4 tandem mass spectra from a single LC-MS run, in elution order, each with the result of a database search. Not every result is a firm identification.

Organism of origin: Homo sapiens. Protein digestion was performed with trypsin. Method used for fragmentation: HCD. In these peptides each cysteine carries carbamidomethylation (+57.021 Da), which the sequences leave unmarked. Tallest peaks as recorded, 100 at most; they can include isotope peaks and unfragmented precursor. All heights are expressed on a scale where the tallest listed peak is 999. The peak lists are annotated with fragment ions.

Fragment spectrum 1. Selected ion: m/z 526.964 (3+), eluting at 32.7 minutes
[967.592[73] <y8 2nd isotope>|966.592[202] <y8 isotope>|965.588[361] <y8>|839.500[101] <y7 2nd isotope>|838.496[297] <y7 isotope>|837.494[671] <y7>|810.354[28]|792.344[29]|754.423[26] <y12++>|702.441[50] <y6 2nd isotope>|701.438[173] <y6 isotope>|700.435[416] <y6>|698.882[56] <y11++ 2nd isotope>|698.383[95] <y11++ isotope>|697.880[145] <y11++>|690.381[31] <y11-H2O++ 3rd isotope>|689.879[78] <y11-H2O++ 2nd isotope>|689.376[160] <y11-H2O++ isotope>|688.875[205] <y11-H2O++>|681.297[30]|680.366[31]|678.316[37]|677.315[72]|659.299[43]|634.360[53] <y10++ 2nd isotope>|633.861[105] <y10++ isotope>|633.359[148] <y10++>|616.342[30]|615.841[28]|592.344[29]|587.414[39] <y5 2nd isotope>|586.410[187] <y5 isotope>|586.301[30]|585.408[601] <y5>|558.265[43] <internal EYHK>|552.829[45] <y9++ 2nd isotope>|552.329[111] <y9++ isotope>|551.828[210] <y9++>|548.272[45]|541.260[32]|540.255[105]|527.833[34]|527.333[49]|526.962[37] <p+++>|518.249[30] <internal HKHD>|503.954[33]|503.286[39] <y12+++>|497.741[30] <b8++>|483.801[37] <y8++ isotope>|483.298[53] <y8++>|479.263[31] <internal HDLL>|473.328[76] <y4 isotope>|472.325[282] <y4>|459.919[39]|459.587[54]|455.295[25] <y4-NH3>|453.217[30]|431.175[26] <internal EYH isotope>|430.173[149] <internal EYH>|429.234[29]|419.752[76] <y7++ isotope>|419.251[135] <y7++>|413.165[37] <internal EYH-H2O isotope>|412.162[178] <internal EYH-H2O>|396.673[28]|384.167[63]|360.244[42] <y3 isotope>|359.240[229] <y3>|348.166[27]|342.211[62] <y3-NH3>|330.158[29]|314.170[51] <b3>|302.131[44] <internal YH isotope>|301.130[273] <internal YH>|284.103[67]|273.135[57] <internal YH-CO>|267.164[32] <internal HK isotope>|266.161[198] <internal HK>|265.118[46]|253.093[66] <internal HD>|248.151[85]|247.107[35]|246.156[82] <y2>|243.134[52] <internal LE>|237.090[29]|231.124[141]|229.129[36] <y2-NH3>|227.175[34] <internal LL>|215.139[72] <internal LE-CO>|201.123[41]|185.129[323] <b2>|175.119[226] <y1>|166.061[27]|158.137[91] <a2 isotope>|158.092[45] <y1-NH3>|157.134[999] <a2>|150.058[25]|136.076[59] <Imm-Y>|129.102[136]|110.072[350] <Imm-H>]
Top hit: ALEYHKHDLLLAR - firm

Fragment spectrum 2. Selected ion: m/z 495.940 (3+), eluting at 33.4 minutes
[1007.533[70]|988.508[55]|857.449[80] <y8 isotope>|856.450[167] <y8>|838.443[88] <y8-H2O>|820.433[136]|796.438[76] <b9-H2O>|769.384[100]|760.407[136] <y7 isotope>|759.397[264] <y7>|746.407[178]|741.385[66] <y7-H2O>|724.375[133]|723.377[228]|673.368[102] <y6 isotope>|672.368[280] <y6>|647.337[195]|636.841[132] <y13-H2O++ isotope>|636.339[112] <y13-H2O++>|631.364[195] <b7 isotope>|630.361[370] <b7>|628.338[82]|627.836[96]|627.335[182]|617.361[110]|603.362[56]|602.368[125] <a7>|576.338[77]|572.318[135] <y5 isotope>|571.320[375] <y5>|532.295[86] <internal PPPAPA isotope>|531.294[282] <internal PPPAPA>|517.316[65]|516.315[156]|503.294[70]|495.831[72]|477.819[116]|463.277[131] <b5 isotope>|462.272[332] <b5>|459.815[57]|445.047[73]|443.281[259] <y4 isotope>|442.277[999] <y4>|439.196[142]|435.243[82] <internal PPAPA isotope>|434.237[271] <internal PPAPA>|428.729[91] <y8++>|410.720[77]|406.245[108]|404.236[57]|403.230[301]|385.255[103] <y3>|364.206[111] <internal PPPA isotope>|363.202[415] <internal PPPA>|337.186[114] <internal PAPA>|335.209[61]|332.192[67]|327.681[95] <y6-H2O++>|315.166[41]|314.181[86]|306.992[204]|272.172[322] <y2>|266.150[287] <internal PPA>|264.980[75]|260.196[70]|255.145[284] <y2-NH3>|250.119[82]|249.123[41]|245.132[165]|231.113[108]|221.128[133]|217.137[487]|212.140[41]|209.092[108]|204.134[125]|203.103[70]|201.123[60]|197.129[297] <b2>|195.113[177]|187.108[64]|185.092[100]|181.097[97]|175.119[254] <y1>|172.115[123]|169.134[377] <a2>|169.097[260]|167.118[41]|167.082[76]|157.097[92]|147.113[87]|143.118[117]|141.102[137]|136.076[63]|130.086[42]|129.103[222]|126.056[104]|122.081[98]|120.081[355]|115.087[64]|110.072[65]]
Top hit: VPPPAPAPSTEGLPR - firm

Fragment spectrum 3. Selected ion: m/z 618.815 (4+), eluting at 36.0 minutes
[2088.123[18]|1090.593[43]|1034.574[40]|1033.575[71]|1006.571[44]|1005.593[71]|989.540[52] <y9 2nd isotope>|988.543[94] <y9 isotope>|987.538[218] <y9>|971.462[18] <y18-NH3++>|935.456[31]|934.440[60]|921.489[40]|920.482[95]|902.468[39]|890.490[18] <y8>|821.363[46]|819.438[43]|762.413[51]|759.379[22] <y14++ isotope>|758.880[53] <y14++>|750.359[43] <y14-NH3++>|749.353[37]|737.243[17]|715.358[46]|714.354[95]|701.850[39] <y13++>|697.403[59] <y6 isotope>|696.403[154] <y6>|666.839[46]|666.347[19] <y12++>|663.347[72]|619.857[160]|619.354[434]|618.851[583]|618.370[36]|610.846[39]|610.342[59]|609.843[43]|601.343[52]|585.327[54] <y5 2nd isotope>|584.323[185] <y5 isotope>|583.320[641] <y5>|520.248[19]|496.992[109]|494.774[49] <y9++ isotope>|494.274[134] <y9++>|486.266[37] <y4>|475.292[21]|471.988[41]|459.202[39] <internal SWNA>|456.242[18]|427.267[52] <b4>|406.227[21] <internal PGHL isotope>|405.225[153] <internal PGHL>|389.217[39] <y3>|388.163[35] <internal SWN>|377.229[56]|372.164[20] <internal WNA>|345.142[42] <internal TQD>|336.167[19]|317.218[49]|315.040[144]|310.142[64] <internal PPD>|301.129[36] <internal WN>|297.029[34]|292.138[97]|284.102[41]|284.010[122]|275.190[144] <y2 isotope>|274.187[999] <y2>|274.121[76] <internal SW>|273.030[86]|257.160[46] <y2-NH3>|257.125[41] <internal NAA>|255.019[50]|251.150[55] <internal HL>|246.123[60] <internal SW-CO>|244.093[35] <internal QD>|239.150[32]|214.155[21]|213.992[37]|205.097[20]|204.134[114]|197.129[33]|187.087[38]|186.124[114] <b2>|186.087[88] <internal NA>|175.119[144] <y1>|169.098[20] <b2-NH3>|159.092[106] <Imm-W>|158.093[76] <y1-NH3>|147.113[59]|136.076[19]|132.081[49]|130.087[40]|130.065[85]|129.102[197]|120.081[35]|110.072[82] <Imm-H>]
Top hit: GKQLSWNAANATQDPGHLPPDVR - firm

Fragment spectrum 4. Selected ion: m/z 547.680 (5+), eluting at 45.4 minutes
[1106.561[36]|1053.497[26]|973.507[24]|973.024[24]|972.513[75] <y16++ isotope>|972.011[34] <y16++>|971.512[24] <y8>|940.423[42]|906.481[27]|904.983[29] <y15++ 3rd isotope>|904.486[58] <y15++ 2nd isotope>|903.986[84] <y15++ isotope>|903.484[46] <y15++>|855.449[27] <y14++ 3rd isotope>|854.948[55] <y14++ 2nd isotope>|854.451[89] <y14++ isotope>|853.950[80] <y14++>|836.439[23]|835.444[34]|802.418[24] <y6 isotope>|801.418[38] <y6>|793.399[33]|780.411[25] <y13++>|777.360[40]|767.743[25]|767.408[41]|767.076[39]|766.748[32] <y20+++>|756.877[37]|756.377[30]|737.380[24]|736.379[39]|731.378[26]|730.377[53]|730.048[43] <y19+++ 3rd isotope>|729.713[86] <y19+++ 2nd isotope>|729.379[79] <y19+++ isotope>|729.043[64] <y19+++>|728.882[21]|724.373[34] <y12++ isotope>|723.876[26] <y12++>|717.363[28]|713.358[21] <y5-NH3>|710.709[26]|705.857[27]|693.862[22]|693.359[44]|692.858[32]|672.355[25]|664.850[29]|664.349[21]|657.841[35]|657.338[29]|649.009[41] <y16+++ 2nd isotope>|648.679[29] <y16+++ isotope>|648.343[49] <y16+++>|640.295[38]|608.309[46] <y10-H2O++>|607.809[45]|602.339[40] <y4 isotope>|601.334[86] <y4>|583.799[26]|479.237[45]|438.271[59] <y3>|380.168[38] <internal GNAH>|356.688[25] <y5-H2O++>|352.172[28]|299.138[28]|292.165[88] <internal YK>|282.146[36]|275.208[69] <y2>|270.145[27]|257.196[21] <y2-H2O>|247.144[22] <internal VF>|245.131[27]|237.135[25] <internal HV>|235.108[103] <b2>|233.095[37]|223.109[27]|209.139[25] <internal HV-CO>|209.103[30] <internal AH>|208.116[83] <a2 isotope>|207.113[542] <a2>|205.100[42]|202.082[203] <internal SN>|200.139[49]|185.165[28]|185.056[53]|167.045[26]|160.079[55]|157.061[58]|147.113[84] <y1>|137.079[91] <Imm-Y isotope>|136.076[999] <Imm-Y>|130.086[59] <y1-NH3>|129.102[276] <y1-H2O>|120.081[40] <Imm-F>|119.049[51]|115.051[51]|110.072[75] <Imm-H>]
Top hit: AYSNLGNAHVFLGRFDVAAEYYKK isolated at M+1 - tentative; or AYSN(deam)LGNAHVFLGRFDVAAEYYKK - speculative; or AYSNLGN(deam)AHVFLGRFDVAAEYYKK - speculative